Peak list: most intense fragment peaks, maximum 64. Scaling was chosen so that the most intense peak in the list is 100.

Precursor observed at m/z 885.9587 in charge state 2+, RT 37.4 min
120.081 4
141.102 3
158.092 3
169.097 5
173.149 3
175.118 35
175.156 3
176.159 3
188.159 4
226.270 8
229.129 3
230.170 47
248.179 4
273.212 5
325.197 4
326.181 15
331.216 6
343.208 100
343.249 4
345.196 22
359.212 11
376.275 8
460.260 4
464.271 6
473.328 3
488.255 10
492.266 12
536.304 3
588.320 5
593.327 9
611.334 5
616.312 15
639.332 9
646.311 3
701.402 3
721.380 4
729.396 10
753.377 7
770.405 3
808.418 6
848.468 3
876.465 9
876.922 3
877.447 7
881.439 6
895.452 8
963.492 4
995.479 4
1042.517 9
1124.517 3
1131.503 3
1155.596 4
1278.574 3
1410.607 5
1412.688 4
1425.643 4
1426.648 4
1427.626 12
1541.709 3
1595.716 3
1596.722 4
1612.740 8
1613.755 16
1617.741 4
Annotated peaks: y1 = 376.275; y2 = 536.304; y3 = 593.327; y4 = 721.380; y5 = 808.418; y6 = 895.452; y7 = 1042.517; y8 = 1155.596; y10 = 1412.688; b1 = 359.212; b2 = 488.255; b3 = 616.312; b4 = 729.396; b5 = 876.465; b6 = 963.492; a1 = 331.216; a2 = 460.260; a3 = 588.320; a4 = 701.402; a5 = 848.468; prec-NH3^2 = 877.447; imm. F = 120.081; intact tag = 230.170
Leading candidate: [TMT6plex]-EEQLFSSQGC[Carbamidomethyl]K[TMT6plex] (prob. 0.99)
Mods: a TMT 6/10/11-plex tag on the N-terminus, carbamidomethylation on C10 and a TMT 6/10/11-plex tag on K11
Chemical formula: C70[13C]8H125N17[15N]2O25S
Precursor mass error: +0.3 ppm
Intensity explained: 35%
Bond coverage: 10 of 10
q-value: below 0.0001
From protein: Torsin-3A (TOR3A, Q9H497)
Residues: 376-386
Protein's organism: Homo sapiens
Measured neutral mass: 1769.903 Da
Residues whose order the peaks leave open: none

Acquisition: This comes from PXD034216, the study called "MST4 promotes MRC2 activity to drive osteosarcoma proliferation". In terms of species, the sample is from Homo sapiens. Experimental condition: strain: SaOS-2; material: osteosarcoma cells; tmt mix: MST4 overexpression and empty vector control, three replicates each. The proteins were cleaved with trypsin. Data were collected with HCD fragmentation on Orbitrap Fusion.